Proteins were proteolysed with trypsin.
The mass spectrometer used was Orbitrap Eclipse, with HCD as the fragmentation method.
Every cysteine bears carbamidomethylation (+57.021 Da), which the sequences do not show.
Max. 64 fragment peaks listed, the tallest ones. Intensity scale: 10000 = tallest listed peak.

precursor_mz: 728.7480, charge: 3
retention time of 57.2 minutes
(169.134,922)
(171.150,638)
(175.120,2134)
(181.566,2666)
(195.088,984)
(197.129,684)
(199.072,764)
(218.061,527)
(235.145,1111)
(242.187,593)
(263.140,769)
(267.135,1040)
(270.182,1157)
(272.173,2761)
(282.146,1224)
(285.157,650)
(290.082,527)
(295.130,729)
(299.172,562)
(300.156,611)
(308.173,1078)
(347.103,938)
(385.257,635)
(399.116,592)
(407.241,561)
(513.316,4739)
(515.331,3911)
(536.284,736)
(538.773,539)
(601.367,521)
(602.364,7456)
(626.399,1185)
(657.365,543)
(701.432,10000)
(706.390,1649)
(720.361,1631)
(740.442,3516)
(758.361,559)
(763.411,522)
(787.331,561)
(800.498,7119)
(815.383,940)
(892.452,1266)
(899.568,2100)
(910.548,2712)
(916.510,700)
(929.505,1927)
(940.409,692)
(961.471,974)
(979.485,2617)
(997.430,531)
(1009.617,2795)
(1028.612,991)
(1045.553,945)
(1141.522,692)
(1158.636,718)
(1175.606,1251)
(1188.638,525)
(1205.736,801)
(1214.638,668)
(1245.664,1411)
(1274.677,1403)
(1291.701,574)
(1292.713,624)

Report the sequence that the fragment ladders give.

Neutral mass 2183.222 Da (precursor m/z 728.7480, 3+).

y ions, from the C-terminus, starting at water plus a proton (19.018):
y1 175.120: +156.102 = R
y2 272.173: +97.053 = P
y3 385.257: +113.084 = L/I
y? 513.316: +128.059 = a gap that may be Q, or A + G (this step gives no order)
y? 626.399: +113.083 = L/I
y? 740.442: +114.043 = N
y? 910.548: +170.106 = a gap that may be A + V, or G + L/I (this step gives no order)
y? 1009.617: +99.069 = V
y? 1205.736: +196.119 = a gap that may be P + V (this step gives no order)
The last y ion falls 978.49 short of MH+, which corresponds to residues left unassigned

b-ion series, N-terminus onward, starting at 1.007 (a proton):
b2 195.088: +194.081 = a gap that may be G + H (this step gives no order)
b3 308.173: +113.085 = L/I
b4 407.241: +99.068 = V
b5 536.284: +129.043 = E
b? 706.390: +170.106 = a gap that may be A + V, or G + L/I (this step gives no order)
b? 763.411: +57.021 = G
b? 892.452: +129.041 = E
b? 979.485: +87.033 = S
b? 1175.606: +196.121 = a gap that may be P + V (this step gives no order)
b? 1274.677: +99.071 = V

Reading, N- to C-terminus: <194.081>LVE<170.106>GES<196.121>V<170.106>NL<128.059>LPR (unresolved stretches are given as masses). L stands for leucine or isoleucine, which have the same mass.

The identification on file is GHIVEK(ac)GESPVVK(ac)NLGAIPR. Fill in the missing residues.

194.081: GH, 194.080 by calculation
170.106: K(ac), 170.106 by calculation
196.121: PV, 196.121 by calculation
170.106: K(ac), 170.106 by calculation
128.059: GA, 128.059 by calculation
Total: 2183.206 Da calculated, 2183.222 Da from the precursor.

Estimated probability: 90%
Ions assigned:
- 175.12: y1
- 195.09: b2
- 272.17: y2
- 285.16: NLG internal
- 308.17: b3
- 385.26: y3
- 407.24: b4
- 513.32: y5
- 536.28: b5
- 538.77: b10(2+)
- 626.40: y6
- 706.39: b6
- 740.44: y7
- 763.41: b7
- 892.45: b8
- 910.55: y8
- 961.47: b9-H2O
- 979.49: b9
- 1009.62: y9
- 1175.61: b11
- 1205.74: y11
- 1274.68: b12